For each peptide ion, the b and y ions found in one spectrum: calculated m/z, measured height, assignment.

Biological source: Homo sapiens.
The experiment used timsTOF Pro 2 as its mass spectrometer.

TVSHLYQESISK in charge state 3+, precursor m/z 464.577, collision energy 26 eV
mz:552.788 ab:78 "y(9)++",
mz:563.304 ab:48 "y(5)",
mz:596.304 ab:65 "y(10)++",
mz:691.362 ab:17 "y(6)",
mz:701.362 ab:19 "b(6)",
mz:854.425 ab:73 "y(7)",
mz:958.463 ab:16 "b(8)",
mz:967.509 ab:100 "y(8)"

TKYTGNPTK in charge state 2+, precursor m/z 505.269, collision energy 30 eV
mz:345.213 ab:59 "y(3)",
mz:393.213 ab:10 "b(3)",
mz:459.256 ab:27 "y(4)",
mz:516.278 ab:57 "y(5)",
mz:551.282 ab:46 "b(5)",
mz:617.325 ab:46 "y(6)",
mz:665.325 ab:45 "b(6)",
mz:762.378 ab:13 "b(7)",
mz:780.389 ab:100 "y(7)"

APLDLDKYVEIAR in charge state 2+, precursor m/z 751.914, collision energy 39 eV
mz:246.156 ab:15 "y(2)",
mz:282.181 ab:7 "b(3)",
mz:359.240 ab:27 "y(3)",
mz:397.208 ab:42 "b(4)",
mz:488.283 ab:24 "y(4)",
mz:510.292 ab:15 "b(5)",
mz:587.351 ab:80 "y(5)",
mz:625.319 ab:47 "b(6)",
mz:750.414 ab:100 "y(6)",
mz:753.414 ab:52 "b(7)",
mz:878.509 ab:44 "y(7)",
mz:916.477 ab:12 "b(8)",
mz:993.536 ab:97 "y(8)",
mz:1015.546 ab:20 "b(9)",
mz:1106.620 ab:53 "y(9)",
mz:1221.647 ab:22 "y(10)",
mz:1328.710 ab:19 "b(12)",
mz:1334.731 ab:30 "y(11)",
mz:1431.784 ab:18 "y(12)"

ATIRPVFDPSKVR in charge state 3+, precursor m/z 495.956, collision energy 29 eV
mz:274.187 ab:34 "y(2)",
mz:293.687 ab:42 "y(5)++",
mz:402.282 ab:34 "y(3)",
mz:442.277 ab:21 "b(4)",
mz:489.314 ab:73 "y(4)",
mz:586.367 ab:100 "y(5)",
mz:638.398 ab:39 "b(6)",
mz:656.375 ab:29 "b(12)++",
mz:657.388 ab:33 "y(11)++",
mz:701.394 ab:5 "y(6)",
mz:848.462 ab:6 "y(7)",
mz:900.494 ab:34 "b(8)",
mz:1044.584 ab:30 "y(9)"

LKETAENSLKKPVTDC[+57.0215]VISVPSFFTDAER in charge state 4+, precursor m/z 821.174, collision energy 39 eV
mz:369.674 ab:29 "y(6)++",
mz:371.229 ab:25 "b(3)",
mz:375.199 ab:32 "y(3)",
mz:393.703 ab:42 "b(7)++",
mz:472.277 ab:15 "b(4)",
mz:490.226 ab:43 "y(4)",
mz:535.251 ab:100 "y(9)++",
mz:543.314 ab:39 "b(5)",
mz:591.273 ab:81 "y(5)",
mz:621.856 ab:46 "b(11)++",
mz:670.383 ab:14 "b(12)++",
mz:672.356 ab:19 "b(6)",
mz:738.342 ab:48 "y(6)",
mz:770.441 ab:10 "b(14)++",
mz:786.399 ab:7 "b(7)",
mz:827.954 ab:30 "b(15)++",
mz:873.431 ab:25 "b(8)",
mz:885.410 ab:7 "y(7)",
mz:907.969 ab:20 "b(16)++",
mz:957.504 ab:59 "b(17)++",
mz:972.442 ab:28 "y(8)",
mz:986.515 ab:38 "b(9)",
mz:1014.046 ab:7 "b(18)++",
mz:1020.491 ab:25 "y(18)++",
mz:1057.562 ab:34 "b(19)++",
mz:1069.495 ab:41 "y(9)",
mz:1107.096 ab:7 "b(20)++",
mz:1114.610 ab:30 "b(10)",
mz:1155.622 ab:42 "b(21)++",
mz:1168.563 ab:43 "y(10)",
mz:1242.705 ab:7 "b(11)",
mz:1255.595 ab:15 "y(11)",
mz:1305.665 ab:7 "y(23)++",
mz:1368.679 ab:16 "y(12)",
mz:1405.705 ab:7 "y(25)++"

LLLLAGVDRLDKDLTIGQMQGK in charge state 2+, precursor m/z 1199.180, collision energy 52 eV
mz:463.233 ab:100 "y(4)",
mz:648.313 ab:36 "y(6)",
mz:680.471 ab:20 "b(7)",
mz:975.529 ab:17 "y(9)",
mz:1535.916 ab:35 "b(14)"

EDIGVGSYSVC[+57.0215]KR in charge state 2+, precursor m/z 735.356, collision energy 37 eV
mz:245.077 ab:96 "b(2)",
mz:358.161 ab:72 "b(3)",
mz:415.182 ab:57 "b(4)",
mz:463.245 ab:80 "y(3)",
mz:514.251 ab:35 "b(5)",
mz:562.313 ab:84 "y(4)",
mz:649.345 ab:9 "y(5)",
mz:812.408 ab:39 "y(6)",
mz:899.440 ab:11 "y(7)",
mz:956.462 ab:100 "y(8)",
mz:1055.530 ab:10 "y(9)",
mz:1112.552 ab:68 "y(10)",
mz:1225.636 ab:10 "y(11)"